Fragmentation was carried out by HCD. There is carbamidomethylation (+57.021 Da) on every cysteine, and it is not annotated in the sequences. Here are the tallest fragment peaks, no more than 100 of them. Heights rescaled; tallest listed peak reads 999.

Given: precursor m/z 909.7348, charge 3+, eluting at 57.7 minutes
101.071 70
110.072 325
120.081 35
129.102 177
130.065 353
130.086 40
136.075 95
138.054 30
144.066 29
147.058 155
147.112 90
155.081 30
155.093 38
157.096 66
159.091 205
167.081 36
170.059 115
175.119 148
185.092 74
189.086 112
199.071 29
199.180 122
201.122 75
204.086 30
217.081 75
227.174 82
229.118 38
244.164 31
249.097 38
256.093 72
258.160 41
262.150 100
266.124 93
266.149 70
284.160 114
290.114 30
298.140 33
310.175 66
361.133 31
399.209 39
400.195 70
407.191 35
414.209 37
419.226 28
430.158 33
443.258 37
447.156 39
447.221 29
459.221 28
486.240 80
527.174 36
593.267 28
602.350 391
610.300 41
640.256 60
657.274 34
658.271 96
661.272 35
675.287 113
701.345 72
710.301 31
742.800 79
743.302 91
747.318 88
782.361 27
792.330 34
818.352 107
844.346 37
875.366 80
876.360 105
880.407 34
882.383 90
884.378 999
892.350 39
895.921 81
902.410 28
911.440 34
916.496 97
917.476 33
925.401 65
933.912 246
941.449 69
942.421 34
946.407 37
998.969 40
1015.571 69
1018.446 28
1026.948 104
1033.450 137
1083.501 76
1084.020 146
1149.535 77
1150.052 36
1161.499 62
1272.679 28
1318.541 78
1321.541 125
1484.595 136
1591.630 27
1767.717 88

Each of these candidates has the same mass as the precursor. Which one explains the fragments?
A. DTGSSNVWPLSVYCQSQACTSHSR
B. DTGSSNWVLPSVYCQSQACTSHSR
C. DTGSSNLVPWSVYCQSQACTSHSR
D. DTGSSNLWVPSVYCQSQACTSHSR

D. The counts of b and y ions that match are 17 for A, 18 for B, 19 for C and 21 for D.

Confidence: 0.99
Annotated peaks: y(15)^2 884.378, imm H 110.072, y(16)^2 933.912, imm W 159.091, y(1) 175.119, y(9) 1033.450, y(12) 1484.595, y(11) 1321.541, VPS internal 284.160, b(7) 675.287, a(2) 189.086, y(7) 818.352, y(17)^2 1026.948, y(2) 262.150, b(7)-NH3 658.271, imm Y 136.075, y(12)^2 13C 743.302, y(6) 747.318, y(4) 486.240, y(15)-H2O^2 875.366, y(12)^2 742.800, y(18)^2 1083.501, b(2) 217.081, PS internal 185.092, b(3)-H2O 256.093, imm Q 101.071, VPS-H2O internal 266.149, PS-CO internal 157.096, y(16)-NH3^2 925.401, y(10) 1161.499, y(3) 399.209, y(8) 946.407, b(8)-NH3 844.346, NLW internal 414.209, PS-H2O internal 167.081, y(11)^2 661.272, b(7)-H2O 657.274, y(13)^2 792.330, b(9)-H2O 942.421, b(5)-H2O 430.158, b(4) 361.133, PSVY internal 447.221, b(2)-H2O 199.071, y(17)-NH3^2 1018.446